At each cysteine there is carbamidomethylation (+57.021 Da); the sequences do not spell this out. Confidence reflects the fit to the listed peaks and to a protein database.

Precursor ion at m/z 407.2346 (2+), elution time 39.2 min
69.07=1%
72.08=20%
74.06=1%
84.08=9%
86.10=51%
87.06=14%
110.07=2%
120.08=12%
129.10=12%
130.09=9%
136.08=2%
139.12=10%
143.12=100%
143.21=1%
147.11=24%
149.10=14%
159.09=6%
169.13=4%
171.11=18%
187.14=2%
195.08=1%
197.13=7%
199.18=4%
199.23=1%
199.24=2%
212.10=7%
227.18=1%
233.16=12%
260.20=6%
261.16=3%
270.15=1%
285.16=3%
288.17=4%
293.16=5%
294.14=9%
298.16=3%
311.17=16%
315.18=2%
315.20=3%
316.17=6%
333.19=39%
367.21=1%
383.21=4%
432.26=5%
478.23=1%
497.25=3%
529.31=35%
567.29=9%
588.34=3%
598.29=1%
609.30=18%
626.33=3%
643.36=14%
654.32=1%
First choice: GINPVWK [very high, 99%]
Elemental formula: C39H60N10O9
Calculated monoisotopic mass: 812.4545 Da
Precursor error: +0.2 ppm
Explained intensity: 75%
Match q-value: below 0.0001
Order not shown by the fragments: G1-I2
Peak identities: 72.08 (V immonium); 84.08 (K-NH3 immonium); 86.10 (L/I immonium); 87.06 (N immonium); 129.10 (y1-H2O); 130.09 (y1-NH3); 143.12 (a2); 147.11 (y1); 159.09 (W immonium); 169.13 (int(PV-CO)); 171.11 (b2); 197.13 (int(PV)); 212.10 (int(NP)); 285.16 (b3); 311.17 (int(NPV)); 315.18 (y2-H2O); 316.17 (y2-NH3); 333.19 (y2); 383.21 (int(PVW)); 432.26 (y3); 497.25 (int(NPVW)); 529.31 (y4); 626.33 (y5-NH3); 643.36 (y5)

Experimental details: Conditions of this sample: organism: Treponema phagedenis; material: cell pellet. The sample was digested using trypsin. Instrument of acquisition: Q Exactive.